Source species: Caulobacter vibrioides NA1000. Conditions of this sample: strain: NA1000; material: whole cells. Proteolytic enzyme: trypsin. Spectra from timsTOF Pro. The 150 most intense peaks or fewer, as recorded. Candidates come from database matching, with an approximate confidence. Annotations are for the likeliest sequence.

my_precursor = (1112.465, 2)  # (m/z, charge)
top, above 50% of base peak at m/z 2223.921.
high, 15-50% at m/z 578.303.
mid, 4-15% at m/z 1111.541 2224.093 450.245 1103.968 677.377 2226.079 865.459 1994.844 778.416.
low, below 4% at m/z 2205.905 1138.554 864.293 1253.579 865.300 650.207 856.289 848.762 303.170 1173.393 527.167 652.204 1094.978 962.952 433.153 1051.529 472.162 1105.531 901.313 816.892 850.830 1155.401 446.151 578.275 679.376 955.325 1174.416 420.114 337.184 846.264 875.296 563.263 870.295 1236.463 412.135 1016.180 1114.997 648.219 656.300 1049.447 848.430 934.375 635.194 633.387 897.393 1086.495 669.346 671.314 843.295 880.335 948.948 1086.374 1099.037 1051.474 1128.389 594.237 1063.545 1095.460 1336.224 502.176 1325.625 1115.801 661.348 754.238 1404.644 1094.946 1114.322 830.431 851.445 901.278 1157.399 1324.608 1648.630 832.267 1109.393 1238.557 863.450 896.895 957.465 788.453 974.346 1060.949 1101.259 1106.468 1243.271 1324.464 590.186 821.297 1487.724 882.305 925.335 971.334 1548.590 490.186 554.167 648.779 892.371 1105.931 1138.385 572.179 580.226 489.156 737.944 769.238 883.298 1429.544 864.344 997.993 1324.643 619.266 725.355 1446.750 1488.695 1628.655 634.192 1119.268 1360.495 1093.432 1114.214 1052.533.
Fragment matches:
  420.114 internal SDGC[+57.0215]
  433.153 b4
  450.245 y3
  472.162 b5-H2O
  490.186 b5
  578.303 y4
  650.207 b6
  677.377 y5
  778.416 y6
  848.430 y7-NH3
  865.459 y7
  882.305 b8-H2O
  971.334 b9
  1051.529 y8
  1052.533 y8 isotope
  1086.374 b10
  1103.968 prec-NH3++
  1138.554 y9
  1155.401 b11-H2O
  1173.393 b11
  1253.579 y10
  1324.608 y11
  2223.921 prec
Ranked matches:
#1 TESDGC[+57.0215]SYADSWSTVQFQR (99%)
Molecular formula: C93H134N26O36S; Calculated mass: 2222.9175 Da; Explained intensity: 61%; Backbone bonds with an ion: 12 of 18; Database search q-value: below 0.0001; Protein's organism: Caulobacter vibrioides; Precursor neutral mass: 2222.915 Da; Stretches of unproven order: T1-D4, S7-Y8, F17-R19